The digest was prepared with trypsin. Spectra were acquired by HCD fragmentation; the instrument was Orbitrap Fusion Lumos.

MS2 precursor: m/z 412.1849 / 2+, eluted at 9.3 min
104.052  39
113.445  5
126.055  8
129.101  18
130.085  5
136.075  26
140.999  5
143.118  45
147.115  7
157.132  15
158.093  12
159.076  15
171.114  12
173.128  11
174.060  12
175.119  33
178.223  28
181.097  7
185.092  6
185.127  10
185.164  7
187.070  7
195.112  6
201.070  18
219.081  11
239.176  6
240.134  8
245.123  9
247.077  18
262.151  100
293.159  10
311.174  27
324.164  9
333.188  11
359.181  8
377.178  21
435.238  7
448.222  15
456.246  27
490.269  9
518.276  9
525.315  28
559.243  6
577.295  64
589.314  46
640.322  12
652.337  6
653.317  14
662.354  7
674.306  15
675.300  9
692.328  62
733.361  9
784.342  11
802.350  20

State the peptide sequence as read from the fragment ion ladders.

The 2+ precursor at m/z 412.1849 corresponds to a neutral mass of 822.355 Da.

y series (read from the C-terminus; start 19.018, water plus a proton):
y1 175.119: +156.101 = R
y2 262.151: +87.032 = S
y3 377.178: +115.027 = D
y5 577.295: +200.117 = a gap that fits L/I + S, or T + V (order open)
y6 692.328: +115.033 = D
Whole peptide (MH+) minus the last y ion: 131.03 = M

Putting the steps together: MD[200.117 Da]DSR. This is not a full sequence.

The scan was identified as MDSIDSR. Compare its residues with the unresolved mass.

The gap of 200.117 is SI, calculated 200.116.
Calculated mass 822.354 Da; observed 822.355 Da.

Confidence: almost certain
Peak annotations: [(104.052, "imm(M)"), (158.093, "y1-NH3"), (175.119, "y1"), (219.081, "a2"), (245.123, "y2-NH3"), (247.077, "b2"), (262.151, "y2"), (377.178, "y3"), (577.295, "y5"), (674.306, "y6-H2O"), (675.300, "y6-NH3"), (692.328, "y6")]